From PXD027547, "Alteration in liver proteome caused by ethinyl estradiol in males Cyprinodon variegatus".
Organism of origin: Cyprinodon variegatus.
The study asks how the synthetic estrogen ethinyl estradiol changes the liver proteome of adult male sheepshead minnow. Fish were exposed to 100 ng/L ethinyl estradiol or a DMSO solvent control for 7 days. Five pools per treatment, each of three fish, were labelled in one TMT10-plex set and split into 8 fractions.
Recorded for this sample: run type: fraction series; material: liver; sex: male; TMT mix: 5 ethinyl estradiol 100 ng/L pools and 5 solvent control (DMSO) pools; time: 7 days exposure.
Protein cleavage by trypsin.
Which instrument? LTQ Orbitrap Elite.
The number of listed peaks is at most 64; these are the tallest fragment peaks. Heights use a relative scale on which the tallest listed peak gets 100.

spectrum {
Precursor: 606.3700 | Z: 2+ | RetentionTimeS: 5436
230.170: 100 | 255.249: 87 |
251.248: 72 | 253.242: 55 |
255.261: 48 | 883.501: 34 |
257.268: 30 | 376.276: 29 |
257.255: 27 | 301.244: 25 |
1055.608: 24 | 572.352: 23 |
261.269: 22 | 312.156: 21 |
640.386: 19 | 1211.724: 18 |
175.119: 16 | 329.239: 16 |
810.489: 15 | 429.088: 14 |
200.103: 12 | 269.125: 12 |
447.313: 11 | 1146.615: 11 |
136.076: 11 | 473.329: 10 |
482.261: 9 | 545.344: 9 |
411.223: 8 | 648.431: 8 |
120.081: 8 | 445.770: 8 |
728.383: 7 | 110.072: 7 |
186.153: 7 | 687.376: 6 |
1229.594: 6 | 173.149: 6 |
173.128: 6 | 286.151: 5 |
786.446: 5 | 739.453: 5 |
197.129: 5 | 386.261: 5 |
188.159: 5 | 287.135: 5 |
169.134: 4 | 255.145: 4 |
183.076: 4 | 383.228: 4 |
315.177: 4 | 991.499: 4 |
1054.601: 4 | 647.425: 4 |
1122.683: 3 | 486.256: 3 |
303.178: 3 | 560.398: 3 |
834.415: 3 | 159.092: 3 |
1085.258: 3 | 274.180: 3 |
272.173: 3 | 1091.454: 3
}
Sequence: [TMT6plex]-VPVDVAVQR (0.99)
Modifications: a TMT 6/10/11-plex tag on the N-terminus; Molecular formula: C51[13C]4H95N14[15N]O15; Calculated mass: 1210.7237 Da; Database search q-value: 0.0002; From protein: Plectin a (A0A3Q2EA17); Location: 3244-3252; Taxon: Cyprinodon variegatus; Residues the ladder does not order: none
Fragment matches: tag ion = 230.170 | y8 = 883.501 | a1 = 301.244 | y5 = 572.352 | b4 = 640.386 | p = 1211.724 | y1 = 175.119 | b1 = 329.239 | b6 = 810.489 | y6 = 687.376 | y2-NH3 = 286.151 | y7 = 786.446 | b5 = 739.453 | y2 = 303.178